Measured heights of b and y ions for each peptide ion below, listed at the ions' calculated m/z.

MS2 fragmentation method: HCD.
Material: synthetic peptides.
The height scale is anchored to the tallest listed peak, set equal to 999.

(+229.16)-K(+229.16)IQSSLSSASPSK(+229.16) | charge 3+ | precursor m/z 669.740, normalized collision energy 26
280.68 160 y3++
324.20 70 y4++
350.76 30 b2++
376.28 70 y1
403.23 20 y6++
414.79 70 b3++
446.75 20 y7++
458.31 60 b4++
463.31 80 y2
501.82 180 b5++
558.36 360 b6++
560.36 699 y3
601.88 340 b7++
645.40 400 b8++
647.39 430 y4
680.91 649 b9++
718.43 170 y5
724.43 999 b10++
805.46 150 y6
816.47 30 b12++
892.49 220 y7
1005.58 30 y8
1092.61 30 y9
1179.64 30 y10
1360.82 20 b9
1447.85 40 b10

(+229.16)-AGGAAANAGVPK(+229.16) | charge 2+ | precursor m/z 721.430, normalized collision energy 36
301.21 100 b1
358.23 40 b2
376.28 50 y1
415.25 50 b3
473.33 999 y2
486.29 110 b4
557.32 120 b5
572.40 30 y3
628.36 90 b6
629.42 60 y4
700.46 60 y5
742.40 90 b7
813.44 60 b8
814.50 30 y6
870.46 170 b9
885.54 20 y7
956.57 20 y8
969.53 170 b10
1141.65 10 y11

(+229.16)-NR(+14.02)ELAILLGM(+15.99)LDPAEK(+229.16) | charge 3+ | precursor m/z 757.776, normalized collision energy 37
337.21 180 y4++
376.28 210 y1
378.73 10 b4++
414.25 70 b5++
470.79 280 b6++
505.32 190 y2
514.33 10 b2
527.33 440 b7++
576.36 160 y3
583.88 190 b8++
612.39 490 b9++
673.41 999 y4
685.91 140 b10++
742.45 20 b11++
758.44 120 y12++
788.44 180 y5
799.96 110 b12++
827.49 50 b5
901.52 70 y6
940.58 100 b6
1048.55 10 y7
1053.66 110 b7
1105.58 20 y8
1166.75 50 b8
1223.77 60 b9

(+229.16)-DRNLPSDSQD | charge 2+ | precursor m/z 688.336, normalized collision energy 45
134.04 190 y1
262.10 80 y2
345.20 310 b1
349.14 30 y3
413.24 110 b5++
456.76 140 b6++
501.30 150 b2
514.27 999 b7++
557.79 70 b8++
615.34 130 b3
621.82 20 b9++
648.25 90 y6
728.43 70 b4
912.51 30 b6
1027.54 170 b7
1031.48 40 y9

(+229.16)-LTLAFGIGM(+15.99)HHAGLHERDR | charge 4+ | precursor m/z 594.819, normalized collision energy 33
175.12 529 y1
223.63 30 y3++
290.15 50 y2
343.25 220 b1
356.68 20 y5++
364.19 30 y9+++
409.87 100 y10+++
413.22 20 y6++
441.73 70 y7++
444.30 500 b2
446.25 30 y3
477.25 230 y8++
477.89 20 y12+++
545.78 380 y9++
557.39 689 b3
575.29 10 y4
583.62 20 y15+++
614.31 220 y10++
628.42 999 b4
712.35 20 y5
716.34 70 y12++
775.49 220 b5
801.39 50 y14++
832.51 609 b6
882.45 40 y7
945.60 50 b7
953.49 50 y8
1002.62 100 b8
1090.55 20 y9

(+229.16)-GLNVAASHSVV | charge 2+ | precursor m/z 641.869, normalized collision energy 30
400.28 10 b2
441.25 80 y4
490.28 340 b8++
514.32 30 b3
528.28 40 y5
533.80 999 b9++
583.33 230 b10++
599.31 10 y6
613.39 70 b4
684.42 110 b5
755.46 180 b6
842.49 340 b7
979.55 20 b8

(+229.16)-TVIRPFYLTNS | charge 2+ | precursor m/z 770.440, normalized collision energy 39
106.05 50 y1
220.09 350 y2
321.14 166 y3
331.22 849 b1
430.29 999 b2
472.30 216 b6++
543.37 649 b3
553.83 483 b7++
610.37 533 b8++
660.90 333 b9++
699.47 166 b4
717.92 566 b10++
841.41 67 y7
997.51 117 y8
1106.66 166 b7
1110.59 216 y9
1209.66 316 y10
1219.74 133 b8

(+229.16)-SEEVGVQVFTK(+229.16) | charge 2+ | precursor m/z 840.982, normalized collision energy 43
317.20 360 b1
376.28 509 y1
446.24 589 b2
477.32 380 y2
575.29 999 b3
624.39 320 y3
674.36 300 b4
723.46 130 y4
731.38 629 b5
830.45 290 b6
851.52 80 y5
950.59 20 y6
958.50 280 b7
1007.61 70 y7
1057.57 70 b8
1106.68 20 y8
1204.64 20 b9

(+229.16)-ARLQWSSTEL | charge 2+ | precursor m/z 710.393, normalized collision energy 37
132.10 110 y1
261.14 50 y2
301.21 40 b1
362.19 40 y3
442.77 130 b5++
449.22 10 y4
457.31 90 b2
486.28 270 b6++
529.80 390 b7++
570.39 80 b3
580.32 460 b8++
644.85 999 b9++
698.45 130 b4
722.34 20 y6
884.53 70 b5
971.56 80 b6
1058.59 90 b7
1119.58 20 y9
1159.64 60 b8
1288.68 40 b9

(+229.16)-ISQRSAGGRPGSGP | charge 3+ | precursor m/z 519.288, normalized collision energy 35
116.07 559 y1
173.09 609 y2
260.12 70 y3
317.15 40 y4
343.25 320 b1
357.73 629 b4++
401.24 140 b5++
414.20 320 y5
430.29 220 b2
436.76 50 b6++
465.27 60 b7++
493.78 50 b8++
499.76 70 y11++
558.34 200 b3
570.30 50 y6
571.83 160 b9++
607.31 400 y13++
627.32 150 y7
684.34 999 y8
755.38 420 y9
842.41 689 y10

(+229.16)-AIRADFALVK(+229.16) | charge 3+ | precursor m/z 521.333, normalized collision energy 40
285.70 140 b3++
301.21 70 b1
321.22 40 b4++
376.28 500 y1
378.73 999 b5++
414.29 90 b2
452.27 90 b6++
475.34 450 y2
487.78 160 b7++
544.33 170 b8++
570.39 20 b3
588.43 240 y3
593.86 60 b9++
631.40 20 y9++
641.43 10 b4
659.47 160 y4
756.46 90 b5
806.53 220 y5
903.52 50 b6
921.56 30 y6
974.56 90 b7
992.60 40 y7
1087.65 100 b8
1186.71 40 b9

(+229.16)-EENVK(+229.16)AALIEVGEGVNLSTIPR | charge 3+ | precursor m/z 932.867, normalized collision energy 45
175.12 310 y1
272.17 380 y2
359.21 280 b1
385.26 90 y3
486.30 80 y4
488.26 290 b2
529.82 480 b5++
565.33 619 b6++
573.34 80 y5
600.85 999 b7++
602.30 480 b3
657.40 569 b8++
686.42 90 y6
701.37 230 b4
713.94 250 b9++
778.46 340 b10++
800.46 90 y7
827.99 50 b11++
856.50 70 b12++
899.53 30 y8
949.54 50 b14++
956.55 220 y9
1058.62 80 b5
1085.59 40 y10
1129.66 110 b6
1142.62 190 y11
1200.70 50 b7
1241.68 120 y12
1313.78 60 b8
1370.73 120 y13
1483.81 60 y14
1667.93 30 y16